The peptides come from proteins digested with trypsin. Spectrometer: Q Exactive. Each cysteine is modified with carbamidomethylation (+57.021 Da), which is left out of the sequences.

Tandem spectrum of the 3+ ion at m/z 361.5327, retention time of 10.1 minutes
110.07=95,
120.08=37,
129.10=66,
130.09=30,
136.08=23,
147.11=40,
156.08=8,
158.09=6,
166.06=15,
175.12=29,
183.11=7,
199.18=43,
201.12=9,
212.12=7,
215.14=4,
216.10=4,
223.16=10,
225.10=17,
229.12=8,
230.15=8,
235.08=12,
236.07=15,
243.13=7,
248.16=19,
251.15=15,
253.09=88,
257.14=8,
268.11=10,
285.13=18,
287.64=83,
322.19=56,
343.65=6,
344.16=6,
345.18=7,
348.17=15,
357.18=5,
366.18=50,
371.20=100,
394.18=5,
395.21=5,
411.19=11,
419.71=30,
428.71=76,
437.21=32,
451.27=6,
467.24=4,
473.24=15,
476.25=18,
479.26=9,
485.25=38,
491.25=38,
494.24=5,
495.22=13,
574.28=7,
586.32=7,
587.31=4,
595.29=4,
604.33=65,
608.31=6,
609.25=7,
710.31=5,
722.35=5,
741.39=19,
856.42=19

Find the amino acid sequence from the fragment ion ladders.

Taking the precursor at m/z 361.5327 with its charge of 3+, we get a neutral mass of 1081.576 Da.

y series read C-terminus first; origin at water plus a proton (19.018):
y1 147.11: +128.09 = K
y2 248.16: +101.05 = T
y4 491.25: +243.09 = tentatively D + Q, or E + N, or G + W, order unknown
y5 604.33: +113.08 = L/I
y6 741.39: +137.06 = H
y7 856.42: +115.03 = D
Step from the last y ion to MH+: 226.16 = perhaps L/I + L/I

What the steps support is [226.16]DHL[243.09]TK; they leave the rest open. I and L are not distinguished.

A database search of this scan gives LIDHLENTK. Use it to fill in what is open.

226.16: LI, 226.168 by calculation
243.09: EN, 243.086 by calculation
Total: 1081.577 Da calculated, 1081.576 Da from the precursor.

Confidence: 99%
Ions assigned:
110.07	immonium H
129.10	y1-H2O
130.09	y1-NH3
147.11	y1
199.18	a2
201.12	internal ID-CO
215.14	internal LE-CO
216.10	internal NT
223.16	internal HL-CO
225.10	internal DH-CO
229.12	internal ID
230.15	y2-H2O
243.13	internal LE
248.16	y2
251.15	internal HL
253.09	internal DH
345.18	y3-NH3
357.18	internal LEN
366.18	internal IDH
371.20	y6++
419.71	y7-H2O++
428.71	y7++
451.27	a4
473.24	y4-H2O
476.25	y8-H2O++
479.26	b4
485.25	y8++
491.25	y4
494.24	internal HLEN
495.22	internal DHLE
586.32	y5-H2O
604.33	y5
741.39	y6
856.42	y7